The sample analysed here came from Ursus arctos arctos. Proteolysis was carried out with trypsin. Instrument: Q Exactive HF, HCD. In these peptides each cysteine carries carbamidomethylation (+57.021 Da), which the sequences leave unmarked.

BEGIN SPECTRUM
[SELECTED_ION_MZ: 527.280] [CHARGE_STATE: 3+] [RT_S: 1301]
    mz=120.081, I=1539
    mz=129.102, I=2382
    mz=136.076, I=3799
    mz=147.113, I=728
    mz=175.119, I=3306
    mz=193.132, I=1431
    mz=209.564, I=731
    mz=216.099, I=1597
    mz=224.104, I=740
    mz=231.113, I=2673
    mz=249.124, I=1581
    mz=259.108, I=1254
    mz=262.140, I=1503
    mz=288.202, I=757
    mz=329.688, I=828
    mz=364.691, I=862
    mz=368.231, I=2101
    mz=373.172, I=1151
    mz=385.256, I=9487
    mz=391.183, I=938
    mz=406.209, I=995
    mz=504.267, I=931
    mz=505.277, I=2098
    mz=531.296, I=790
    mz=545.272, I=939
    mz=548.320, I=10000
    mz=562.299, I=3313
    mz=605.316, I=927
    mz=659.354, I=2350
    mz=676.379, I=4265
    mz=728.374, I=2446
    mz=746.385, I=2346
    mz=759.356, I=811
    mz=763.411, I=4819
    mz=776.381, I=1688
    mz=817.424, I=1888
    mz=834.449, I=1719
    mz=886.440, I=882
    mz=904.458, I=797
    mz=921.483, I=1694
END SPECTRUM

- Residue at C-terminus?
  Arginine [R].

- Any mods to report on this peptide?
  No, there is none to report.

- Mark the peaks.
  y1 at 175.119, y2 at 288.202, y3 at 385.256, y3++ at 193.132, y4 at 548.320, y5 at 676.379, y6 at 763.411, y7 at 834.449, y8 at 921.483, b3 at 406.209, b4 at 505.277, b5 at 562.299, b6 at 659.354, b7 at 746.385, b8 at 817.424, b9 at 904.458, y3-NH3 at 368.231, y4-NH3 at 531.296, b5-NH3 at 545.272, b7-H2O at 728.374, b7-H2O++ at 364.691, b9-H2O at 886.440, int. SQ at 216.099, imm Y at 136.076

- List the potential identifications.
  KYNVGPSASQYPLR [confident]
Further peaks fit a co-eluting peptide: EFGNTLEDK, charge 2, m/z 526.75; its peaks: y1 at 147.113, y2 at 262.140, y3 at 391.183, y4 at 504.267, y5 at 605.316, y7 at 776.381